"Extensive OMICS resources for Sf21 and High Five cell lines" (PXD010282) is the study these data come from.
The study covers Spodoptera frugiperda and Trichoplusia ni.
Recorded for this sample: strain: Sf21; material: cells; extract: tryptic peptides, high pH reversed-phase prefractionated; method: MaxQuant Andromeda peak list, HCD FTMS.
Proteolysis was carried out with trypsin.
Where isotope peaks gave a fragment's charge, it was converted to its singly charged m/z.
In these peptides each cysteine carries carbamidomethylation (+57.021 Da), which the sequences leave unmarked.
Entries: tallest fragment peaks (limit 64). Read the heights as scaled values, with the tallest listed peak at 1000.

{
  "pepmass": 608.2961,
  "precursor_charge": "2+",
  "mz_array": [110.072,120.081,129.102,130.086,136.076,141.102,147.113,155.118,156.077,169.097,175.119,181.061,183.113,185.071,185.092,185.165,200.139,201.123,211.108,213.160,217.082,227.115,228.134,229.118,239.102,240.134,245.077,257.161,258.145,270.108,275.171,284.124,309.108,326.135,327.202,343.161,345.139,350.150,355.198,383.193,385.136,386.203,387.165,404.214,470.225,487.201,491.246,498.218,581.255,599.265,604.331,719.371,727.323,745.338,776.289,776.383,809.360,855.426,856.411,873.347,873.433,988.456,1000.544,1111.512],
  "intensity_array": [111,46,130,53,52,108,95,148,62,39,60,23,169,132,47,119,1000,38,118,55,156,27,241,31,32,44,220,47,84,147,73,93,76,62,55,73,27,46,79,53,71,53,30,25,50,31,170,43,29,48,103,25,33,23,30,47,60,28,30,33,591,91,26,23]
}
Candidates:
1. NIDPGDISEQK, very high
Calculated monoisotopic mass: 1214.5779 Da; Explained intensity: 65%; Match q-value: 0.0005; Neutral mass: 1214.578 Da; Residues whose order the peaks leave open: N1-I2, G5-D6
Assignments: y1+ (147.11), y2+ (275.17), y3+ (404.21), y4+ (491.25), y5+ (604.33), y7+ (776.38), y8+ (873.43), y9+ (988.46), b2+ (228.13), b3+ (343.16), y1-H2O+ (129.10), y1-NH3+ (130.09), y2-H2O+ (257.16), y2-NH3+ (258.15), y3-H2O+ (386.20), y8-H2O+ (855.43), y8-NH3+ (856.41), b2-NH3+ (211.11), b3-NH3+ (326.14), a2+ (200.14), int IS-H2O (183.11), int IS (201.12), int SE (217.08), int ID (229.12), int DPG (270.11), int SEQ (345.14), int IDPG (383.19), int DPGD (385.14), int PGDIS (470.23), int PGDISE (599.27)